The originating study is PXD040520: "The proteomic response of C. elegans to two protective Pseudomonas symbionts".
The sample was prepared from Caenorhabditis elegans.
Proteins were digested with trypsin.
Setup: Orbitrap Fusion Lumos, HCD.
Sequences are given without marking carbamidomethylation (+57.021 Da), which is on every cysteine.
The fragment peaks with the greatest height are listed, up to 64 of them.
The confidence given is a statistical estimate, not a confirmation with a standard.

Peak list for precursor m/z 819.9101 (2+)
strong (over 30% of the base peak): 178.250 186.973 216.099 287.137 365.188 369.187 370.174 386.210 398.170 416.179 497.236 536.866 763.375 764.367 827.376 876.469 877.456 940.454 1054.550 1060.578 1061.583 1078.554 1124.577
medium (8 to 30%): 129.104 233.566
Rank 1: EASQVAILNANYM(+15.99)AK
Posterior probability: 90%
Modified residues: oxidation on M13 | Precursor mass error: -1.6 ppm | Taxon: Caenorhabditis elegans | Precursor neutral mass: 1637.806 Da
Peaks accounted for:
- y1-18, 129.104
- internal ASQ, 287.137
- y3, 365.188
- b4-18, 398.170
- b4, 416.179
- b5-18, 497.236
- y7-64, 763.375
- y7, 827.376
- y8, 940.454
- y10-64, 1060.578
- y10, 1124.577